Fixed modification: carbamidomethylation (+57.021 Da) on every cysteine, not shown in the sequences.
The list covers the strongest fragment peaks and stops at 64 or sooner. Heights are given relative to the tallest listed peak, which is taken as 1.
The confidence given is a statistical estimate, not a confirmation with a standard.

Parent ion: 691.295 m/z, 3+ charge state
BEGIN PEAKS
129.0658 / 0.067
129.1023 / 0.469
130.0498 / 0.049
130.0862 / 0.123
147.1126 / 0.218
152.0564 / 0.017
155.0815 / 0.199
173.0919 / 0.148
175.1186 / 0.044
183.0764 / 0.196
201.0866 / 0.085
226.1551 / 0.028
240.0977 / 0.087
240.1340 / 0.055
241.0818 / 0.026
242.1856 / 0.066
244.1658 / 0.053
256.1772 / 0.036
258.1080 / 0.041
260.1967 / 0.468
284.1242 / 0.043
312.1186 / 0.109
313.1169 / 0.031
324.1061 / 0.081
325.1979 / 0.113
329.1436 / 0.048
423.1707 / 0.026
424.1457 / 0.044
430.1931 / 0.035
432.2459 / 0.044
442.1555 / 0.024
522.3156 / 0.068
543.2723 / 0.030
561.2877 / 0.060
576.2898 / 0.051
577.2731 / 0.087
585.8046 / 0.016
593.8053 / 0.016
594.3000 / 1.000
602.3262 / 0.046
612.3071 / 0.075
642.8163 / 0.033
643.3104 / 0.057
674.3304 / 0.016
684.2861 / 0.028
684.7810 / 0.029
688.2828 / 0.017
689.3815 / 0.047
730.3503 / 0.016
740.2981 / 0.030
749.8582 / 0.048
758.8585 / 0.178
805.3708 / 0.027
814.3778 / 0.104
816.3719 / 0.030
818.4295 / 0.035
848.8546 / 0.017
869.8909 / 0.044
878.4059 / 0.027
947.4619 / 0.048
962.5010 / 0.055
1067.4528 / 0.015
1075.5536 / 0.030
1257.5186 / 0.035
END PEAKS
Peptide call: EAEQGS[Phospho]GEEKEEKEGDLK [0.99]
Modified residues: phosphorylation on S6; Calculated mass: 2070.8631 Da; Bond coverage: 9 of 17; Protein: ATP-binding cassette sub-family F member 1 (Abcf1, Q6P542); Precursor neutral mass: 2070.863 Da; Order taken from the database: E1-A2, E3-E9, G15-D16
Labelled peaks:
y1-H2O 129.1023
y2 260.1967
y1 147.1126
b2-H2O 183.0764
y14-H3PO4^2 758.8585
a2 173.0919
y1-NH3 130.0862
b3-H2O 312.1186
internal-EQ-H2O 240.0977
b2 201.0866
y2-H2O 242.1856
y5 561.2877
internal-AEQ 329.1436
y8 947.4619
y6 689.3815
y4 432.2459
internal-EQ 258.1080
y7 818.4295
internal-KEGD 430.1931
y9 1075.5536
y5-H2O 543.2723
y10-H2O^2 593.8053
y13-H3PO4^2 730.3503

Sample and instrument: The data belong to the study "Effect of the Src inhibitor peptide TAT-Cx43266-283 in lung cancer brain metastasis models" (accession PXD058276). This sample is of Mus musculus origin. Conditions of this sample: extract: phosphopeptides (titanium dioxide enrichment). Peptides were generated by digestion with trypsin. Data acquired on Q Exactive.